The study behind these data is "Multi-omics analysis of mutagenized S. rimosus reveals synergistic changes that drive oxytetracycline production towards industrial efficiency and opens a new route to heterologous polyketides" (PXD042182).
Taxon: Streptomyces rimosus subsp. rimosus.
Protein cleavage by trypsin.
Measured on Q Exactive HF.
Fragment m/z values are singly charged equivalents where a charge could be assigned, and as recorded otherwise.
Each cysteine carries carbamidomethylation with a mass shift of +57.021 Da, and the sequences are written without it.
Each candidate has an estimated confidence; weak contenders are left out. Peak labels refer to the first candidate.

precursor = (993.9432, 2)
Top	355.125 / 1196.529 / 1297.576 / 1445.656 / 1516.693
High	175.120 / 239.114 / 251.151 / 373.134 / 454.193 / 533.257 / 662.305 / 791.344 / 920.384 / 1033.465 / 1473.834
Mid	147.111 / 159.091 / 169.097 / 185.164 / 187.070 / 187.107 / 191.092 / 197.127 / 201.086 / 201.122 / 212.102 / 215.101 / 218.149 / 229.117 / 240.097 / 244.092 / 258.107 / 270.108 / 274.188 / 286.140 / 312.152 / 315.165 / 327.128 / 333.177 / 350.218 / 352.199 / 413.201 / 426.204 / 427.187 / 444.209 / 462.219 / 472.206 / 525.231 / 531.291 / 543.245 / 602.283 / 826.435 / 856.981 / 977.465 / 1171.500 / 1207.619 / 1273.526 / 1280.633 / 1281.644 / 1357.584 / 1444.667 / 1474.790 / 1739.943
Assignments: 147.111 [y1 +K], 218.149 [y2 +A], 333.177 [y3 +D], 462.219 [y4 +E], 533.257 [y5 +A], 662.305 [y6 +E], 920.384 [y8 +EE], 1033.465 [y9 +L], 1297.576 [y11 +TY], 1444.667 [y12 +F], 187.070 [b2 +EG], 258.107 [b3 +A], 373.134 [b4 +D], 472.206 [b5 +V], 543.245 [b6 +A], 791.344 [b8 +FT], 1196.529 [b11 +YLE], 201.122 [y2-NH3], 315.165 [y3-H2O], 444.209 [y4-H2O], 240.097 [b3-H2O], 355.125 [b4-H2O], 454.193 [b5-H2O], 525.231 [b6-H2O], 187.107 [int(DV-CO)], 201.086 [int(EA)], 215.101 [int(DV)], 244.092 [int(GAD)], 286.140 [int(ADV)]
Peptide candidates:
- EGADVAFTYLEEEAEDAK 0.99
Calculated mass: 1985.8742 Da; Error: -1.2 ppm; Explained intensity: 52%; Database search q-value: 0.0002; Source protein: Oxidoreductase YghA (yghA, A0ABY3ZC41); Protein positions: 74-91; Organism: Streptomyces rimosus; Measured neutral mass: 1985.872 Da; Order not fixed by the main ion series: E1-G2